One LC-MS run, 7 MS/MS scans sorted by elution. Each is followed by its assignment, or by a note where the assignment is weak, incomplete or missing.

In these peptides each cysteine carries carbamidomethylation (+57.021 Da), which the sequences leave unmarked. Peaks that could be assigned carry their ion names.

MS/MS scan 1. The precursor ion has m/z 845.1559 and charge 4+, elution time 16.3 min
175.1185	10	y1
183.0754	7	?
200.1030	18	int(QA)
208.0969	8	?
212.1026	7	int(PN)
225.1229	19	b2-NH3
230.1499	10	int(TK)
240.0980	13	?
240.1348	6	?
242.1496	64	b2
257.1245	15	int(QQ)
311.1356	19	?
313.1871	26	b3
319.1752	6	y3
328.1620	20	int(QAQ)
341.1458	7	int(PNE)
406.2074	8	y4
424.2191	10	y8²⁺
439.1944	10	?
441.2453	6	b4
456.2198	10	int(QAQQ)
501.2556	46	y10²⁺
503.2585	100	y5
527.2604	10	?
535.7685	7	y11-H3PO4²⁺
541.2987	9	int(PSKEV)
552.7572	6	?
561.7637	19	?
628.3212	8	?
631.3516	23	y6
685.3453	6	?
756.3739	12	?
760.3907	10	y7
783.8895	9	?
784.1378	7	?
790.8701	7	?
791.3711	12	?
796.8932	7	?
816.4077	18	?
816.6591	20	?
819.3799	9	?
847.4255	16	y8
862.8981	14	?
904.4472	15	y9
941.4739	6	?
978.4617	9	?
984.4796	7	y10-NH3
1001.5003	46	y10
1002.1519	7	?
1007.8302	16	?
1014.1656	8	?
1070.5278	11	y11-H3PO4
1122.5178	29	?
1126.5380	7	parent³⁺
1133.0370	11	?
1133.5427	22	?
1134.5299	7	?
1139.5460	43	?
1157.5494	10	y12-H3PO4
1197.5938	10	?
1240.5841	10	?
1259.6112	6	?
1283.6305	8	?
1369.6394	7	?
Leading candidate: IQAQQQATKPSKEVSGPNETSS[+79.9663]PGSEKPSGSR [fairly high]
Monoisotopic mass: 3376.5896 Da | Share of listed intensity explained: 56%

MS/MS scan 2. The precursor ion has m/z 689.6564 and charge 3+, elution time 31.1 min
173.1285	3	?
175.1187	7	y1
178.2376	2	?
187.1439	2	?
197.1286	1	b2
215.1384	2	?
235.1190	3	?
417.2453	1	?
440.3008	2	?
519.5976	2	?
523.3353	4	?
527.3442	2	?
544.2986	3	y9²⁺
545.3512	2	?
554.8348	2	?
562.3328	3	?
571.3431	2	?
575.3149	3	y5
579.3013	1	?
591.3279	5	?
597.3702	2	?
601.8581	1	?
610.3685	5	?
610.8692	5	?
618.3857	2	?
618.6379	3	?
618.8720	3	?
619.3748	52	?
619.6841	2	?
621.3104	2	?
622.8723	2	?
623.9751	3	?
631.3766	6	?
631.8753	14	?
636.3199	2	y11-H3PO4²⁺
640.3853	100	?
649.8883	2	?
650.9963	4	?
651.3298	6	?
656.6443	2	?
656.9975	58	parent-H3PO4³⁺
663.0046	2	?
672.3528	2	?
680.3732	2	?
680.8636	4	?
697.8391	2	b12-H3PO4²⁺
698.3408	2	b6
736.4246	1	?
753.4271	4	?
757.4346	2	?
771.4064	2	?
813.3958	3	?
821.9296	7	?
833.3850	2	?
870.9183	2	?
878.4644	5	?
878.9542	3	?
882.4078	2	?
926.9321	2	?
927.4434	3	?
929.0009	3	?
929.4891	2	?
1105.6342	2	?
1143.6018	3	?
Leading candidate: VPTDREDS[+79.9663]QRIDELSAR [fairly high]
Monoisotopic mass: 2065.9430 Da | Share of listed intensity explained: 20% | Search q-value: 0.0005

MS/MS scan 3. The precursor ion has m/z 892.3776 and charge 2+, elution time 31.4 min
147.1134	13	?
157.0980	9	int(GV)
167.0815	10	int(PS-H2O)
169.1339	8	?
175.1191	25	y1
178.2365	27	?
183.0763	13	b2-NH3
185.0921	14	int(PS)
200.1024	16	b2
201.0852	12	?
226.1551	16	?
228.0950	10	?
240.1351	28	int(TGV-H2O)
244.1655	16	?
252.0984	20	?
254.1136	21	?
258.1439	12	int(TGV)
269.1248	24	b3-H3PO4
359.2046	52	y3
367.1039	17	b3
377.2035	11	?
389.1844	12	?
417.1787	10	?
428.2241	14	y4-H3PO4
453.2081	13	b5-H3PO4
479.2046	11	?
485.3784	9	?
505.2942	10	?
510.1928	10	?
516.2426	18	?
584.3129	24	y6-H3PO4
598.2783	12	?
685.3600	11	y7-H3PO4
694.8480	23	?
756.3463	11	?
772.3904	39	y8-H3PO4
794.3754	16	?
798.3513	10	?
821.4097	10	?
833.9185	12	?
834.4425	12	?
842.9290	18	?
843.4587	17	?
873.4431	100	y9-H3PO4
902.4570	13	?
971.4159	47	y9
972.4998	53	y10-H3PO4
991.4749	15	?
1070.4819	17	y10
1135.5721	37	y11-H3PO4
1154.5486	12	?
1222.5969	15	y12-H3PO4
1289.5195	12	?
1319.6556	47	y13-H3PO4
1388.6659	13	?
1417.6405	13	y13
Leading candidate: AQS[+79.9663]PSYVTSTGVS[+79.9663]PSR [fairly high]
Monoisotopic mass: 1782.7227 Da | Share of listed intensity explained: 60%

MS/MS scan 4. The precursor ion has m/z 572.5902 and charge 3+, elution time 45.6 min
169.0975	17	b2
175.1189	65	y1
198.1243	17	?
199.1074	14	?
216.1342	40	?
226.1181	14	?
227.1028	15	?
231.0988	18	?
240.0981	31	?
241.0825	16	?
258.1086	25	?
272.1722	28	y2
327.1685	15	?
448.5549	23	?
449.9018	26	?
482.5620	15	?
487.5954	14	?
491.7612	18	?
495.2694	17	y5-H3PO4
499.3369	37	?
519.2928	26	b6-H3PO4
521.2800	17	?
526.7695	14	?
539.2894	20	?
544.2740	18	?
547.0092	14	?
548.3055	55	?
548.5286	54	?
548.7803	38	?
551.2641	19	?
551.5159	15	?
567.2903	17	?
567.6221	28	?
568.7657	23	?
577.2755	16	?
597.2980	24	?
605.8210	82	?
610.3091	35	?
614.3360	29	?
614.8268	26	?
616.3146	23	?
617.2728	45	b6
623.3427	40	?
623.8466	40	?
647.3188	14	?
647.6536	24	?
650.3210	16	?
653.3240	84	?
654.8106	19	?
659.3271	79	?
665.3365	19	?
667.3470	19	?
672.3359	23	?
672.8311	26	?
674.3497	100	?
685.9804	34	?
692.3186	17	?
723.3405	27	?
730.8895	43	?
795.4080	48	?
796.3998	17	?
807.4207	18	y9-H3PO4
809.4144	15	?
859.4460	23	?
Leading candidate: APS[+79.9663]LPAPPPSGAPGS[+79.9663]PR [medium] / APS[+79.9663]LPAPPPS[+79.9663]GAPGSPR [very low]

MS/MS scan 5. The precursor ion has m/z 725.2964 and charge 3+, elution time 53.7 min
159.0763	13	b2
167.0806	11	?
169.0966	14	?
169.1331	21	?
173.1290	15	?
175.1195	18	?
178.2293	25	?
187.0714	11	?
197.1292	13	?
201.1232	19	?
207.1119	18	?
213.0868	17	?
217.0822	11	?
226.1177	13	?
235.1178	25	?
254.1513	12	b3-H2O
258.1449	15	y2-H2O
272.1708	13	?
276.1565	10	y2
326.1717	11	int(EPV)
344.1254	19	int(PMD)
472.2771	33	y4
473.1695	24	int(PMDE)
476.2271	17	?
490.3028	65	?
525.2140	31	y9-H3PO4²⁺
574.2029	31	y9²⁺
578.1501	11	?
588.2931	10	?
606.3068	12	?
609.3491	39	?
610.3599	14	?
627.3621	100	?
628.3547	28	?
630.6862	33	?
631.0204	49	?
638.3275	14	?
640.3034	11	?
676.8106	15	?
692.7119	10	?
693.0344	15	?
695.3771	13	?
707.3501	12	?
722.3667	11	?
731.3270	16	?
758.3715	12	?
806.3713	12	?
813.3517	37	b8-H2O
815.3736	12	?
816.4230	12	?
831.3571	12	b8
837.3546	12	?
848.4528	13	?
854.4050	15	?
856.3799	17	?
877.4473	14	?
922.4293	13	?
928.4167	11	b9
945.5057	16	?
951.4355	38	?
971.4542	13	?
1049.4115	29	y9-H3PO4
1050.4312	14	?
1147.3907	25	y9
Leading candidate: ASLSPMDEPVPDS[+79.9663]ES[+79.9663]PVEK [fairly high]
Monoisotopic mass: 2172.8575 Da | Share of listed intensity explained: 25% | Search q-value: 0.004

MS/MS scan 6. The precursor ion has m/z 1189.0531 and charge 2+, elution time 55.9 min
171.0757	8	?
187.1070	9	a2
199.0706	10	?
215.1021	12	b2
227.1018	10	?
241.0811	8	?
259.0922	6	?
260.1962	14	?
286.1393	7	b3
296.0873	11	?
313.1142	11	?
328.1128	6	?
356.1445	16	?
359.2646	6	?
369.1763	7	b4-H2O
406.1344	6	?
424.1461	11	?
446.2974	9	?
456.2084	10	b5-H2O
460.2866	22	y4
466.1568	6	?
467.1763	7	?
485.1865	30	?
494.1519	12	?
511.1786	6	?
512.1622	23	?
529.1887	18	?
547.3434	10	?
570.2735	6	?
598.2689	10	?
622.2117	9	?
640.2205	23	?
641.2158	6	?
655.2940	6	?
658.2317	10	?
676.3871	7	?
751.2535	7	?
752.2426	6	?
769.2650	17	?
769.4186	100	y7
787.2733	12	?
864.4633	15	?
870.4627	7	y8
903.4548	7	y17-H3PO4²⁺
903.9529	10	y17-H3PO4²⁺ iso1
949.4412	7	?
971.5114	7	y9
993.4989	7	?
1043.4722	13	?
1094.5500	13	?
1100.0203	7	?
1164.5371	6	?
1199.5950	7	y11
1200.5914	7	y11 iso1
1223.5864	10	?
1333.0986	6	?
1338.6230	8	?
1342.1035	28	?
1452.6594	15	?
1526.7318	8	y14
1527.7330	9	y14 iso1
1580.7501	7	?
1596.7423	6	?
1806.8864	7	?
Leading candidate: DVATSPIS[+79.9663]PTENNTTPPDALTR [low] / DVATS[+79.9663]PISPTENNTTPPDALTR [very low] / DVAT[+79.9663]SPISPTENNTTPPDALTR [very low]

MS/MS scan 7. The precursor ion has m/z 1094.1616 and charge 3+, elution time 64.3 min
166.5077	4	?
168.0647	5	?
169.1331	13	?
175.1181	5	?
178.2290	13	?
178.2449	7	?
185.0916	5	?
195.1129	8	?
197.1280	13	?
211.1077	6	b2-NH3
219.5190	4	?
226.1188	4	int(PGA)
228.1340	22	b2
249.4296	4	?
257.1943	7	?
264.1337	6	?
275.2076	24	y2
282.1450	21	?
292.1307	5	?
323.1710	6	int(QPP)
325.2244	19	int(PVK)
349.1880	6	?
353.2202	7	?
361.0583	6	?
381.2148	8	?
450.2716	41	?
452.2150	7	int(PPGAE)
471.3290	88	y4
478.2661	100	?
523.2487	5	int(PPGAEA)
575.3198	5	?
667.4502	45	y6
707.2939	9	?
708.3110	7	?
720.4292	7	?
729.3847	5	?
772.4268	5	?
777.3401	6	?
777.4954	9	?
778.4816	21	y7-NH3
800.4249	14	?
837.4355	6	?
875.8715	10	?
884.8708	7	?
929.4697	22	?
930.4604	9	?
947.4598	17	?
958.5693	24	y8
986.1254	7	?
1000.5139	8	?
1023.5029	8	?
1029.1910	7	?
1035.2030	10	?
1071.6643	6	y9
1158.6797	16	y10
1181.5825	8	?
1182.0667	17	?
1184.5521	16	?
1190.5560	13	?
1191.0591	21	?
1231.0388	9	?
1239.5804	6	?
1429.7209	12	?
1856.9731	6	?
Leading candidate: VQPPS[+79.9663]PVPPGAEASDS[+79.9663]SDDESLYQPVPVKK [very low] / VQPPS[+79.9663]PVPPGAEASDSS[+79.9663]DDESLYQPVPVKK [very low] / VQPPS[+79.9663]PVPPGAEAS[+79.9663]DSSDDESLYQPVPVKK [very low] / VQPPSPVPPGAEAS[+79.9663]DSS[+79.9663]DDESLYQPVPVKK [very low]

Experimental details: Species of origin: Mus musculus. Recorded for this sample: strain: C57; material: sensorimotor cortex homogenate; treatment: monomeric alpha-synuclein (control); time: 3 months post-injection; extract: phosphopeptide enrichment (PolyMAC). The sample was digested using trypsin. Instrument = Orbitrap Fusion Lumos; fragmentation = HCD.